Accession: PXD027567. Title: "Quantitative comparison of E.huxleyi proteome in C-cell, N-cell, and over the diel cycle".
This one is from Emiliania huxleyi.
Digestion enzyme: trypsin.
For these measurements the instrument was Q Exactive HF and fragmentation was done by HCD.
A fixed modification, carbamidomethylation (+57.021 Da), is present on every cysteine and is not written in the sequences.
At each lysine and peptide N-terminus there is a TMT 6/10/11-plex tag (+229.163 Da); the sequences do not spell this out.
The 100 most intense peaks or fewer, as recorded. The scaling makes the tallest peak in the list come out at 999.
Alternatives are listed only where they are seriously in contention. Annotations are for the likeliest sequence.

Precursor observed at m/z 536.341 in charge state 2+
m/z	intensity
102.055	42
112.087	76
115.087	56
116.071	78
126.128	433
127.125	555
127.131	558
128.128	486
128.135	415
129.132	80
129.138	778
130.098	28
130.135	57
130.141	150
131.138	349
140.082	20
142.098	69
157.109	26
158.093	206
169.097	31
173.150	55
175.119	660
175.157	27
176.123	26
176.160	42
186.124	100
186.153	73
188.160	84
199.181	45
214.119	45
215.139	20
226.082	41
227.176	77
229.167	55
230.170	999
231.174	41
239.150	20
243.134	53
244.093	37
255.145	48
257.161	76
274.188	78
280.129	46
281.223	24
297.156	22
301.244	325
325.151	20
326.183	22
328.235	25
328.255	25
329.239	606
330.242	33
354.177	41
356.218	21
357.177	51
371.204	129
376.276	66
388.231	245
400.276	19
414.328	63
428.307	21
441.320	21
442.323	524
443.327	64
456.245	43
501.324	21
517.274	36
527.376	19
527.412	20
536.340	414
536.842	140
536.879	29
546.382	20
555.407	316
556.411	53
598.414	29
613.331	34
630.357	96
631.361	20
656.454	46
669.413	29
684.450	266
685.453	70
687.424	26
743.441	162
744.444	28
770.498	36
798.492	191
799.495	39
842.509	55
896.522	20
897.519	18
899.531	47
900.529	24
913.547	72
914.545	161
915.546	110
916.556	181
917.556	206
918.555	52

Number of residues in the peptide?
A total of 7 residues.

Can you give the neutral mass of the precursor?
It is 1070.667 Da, since (m/z − 1.00728) × 2 gives that value.

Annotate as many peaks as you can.
175.12 y1 +R, 274.19 y2 +V, 388.23 y3 +N, 517.27 y4 +E, 630.36 y5 +L, 743.44 y6 +I, 329.24 b1 +V, 442.32 b2 +I, 555.41 b3 +L, 684.45 b4 +E, 798.49 b5 +N, 157.11 y1-18, 158.09 y1-17, 257.16 y2-17, 371.20 y3-17, 613.33 y5-17, 301.24 a1, 414.33 a2, 527.41 a3, 656.45 a4, 770.50 a5, 536.34 prec^2, 186.12 internal NV-28, 199.18 internal IL-28, 214.12 internal NV, 215.14 internal LE-28, 226.08 internal EN-18, 227.18 internal IL, 243.13 internal LE, 244.09 internal EN, 356.22 internal ILE, 357.18 internal LEN, 456.25 internal LENV, 102.06 Imm-E, 112.09 Imm-R-17, 230.17 tag ion, 126.13 reporter, 127.13 reporter, 127.13 reporter, 128.13 reporter, 128.14 reporter, 129.13 reporter, 129.14 reporter, 130.14 reporter, 130.14 reporter, 131.14 reporter, 176.12 y1 13C, 231.17 tag ion 13C, 330.24 b1 13C, 443.33 b2 13C, 536.84 prec^2 13C, 556.41 b3 13C, 631.36 y5 13C, 685.45 b4 13C, 744.44 y6 13C, 799.50 b5 13C

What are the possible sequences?
  VILENVR 99%